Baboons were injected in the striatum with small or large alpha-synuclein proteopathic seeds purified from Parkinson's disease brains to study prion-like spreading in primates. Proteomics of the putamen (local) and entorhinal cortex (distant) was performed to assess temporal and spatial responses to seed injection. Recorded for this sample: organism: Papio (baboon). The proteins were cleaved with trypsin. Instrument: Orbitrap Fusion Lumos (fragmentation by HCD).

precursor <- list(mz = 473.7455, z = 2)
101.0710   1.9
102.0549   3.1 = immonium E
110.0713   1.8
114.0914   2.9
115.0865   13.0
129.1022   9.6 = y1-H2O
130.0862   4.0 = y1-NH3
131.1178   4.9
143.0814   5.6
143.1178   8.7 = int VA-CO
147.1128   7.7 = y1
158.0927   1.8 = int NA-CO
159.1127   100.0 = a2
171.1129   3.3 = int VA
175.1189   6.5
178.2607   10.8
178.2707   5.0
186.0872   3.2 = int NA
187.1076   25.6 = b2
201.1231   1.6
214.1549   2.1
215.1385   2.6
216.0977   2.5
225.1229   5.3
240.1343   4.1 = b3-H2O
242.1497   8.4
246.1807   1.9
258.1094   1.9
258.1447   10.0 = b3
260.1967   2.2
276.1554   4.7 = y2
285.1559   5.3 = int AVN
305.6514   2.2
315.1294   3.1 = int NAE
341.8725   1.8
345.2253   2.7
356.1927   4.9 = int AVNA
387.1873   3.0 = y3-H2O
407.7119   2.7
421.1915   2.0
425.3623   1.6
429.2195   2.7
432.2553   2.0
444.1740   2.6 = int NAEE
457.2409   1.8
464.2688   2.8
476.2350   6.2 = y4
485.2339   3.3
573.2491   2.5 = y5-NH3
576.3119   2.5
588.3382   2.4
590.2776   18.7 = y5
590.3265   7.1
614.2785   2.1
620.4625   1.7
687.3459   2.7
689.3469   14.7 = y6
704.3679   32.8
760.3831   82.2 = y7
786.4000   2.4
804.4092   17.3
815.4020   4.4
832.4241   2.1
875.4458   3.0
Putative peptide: SVAVNAEEK
Probability correct: 0.99
Mods: none | Precursor mass error: -0.3 ppm | Intensity explained: 64% | Cleavages seen: 6 of 8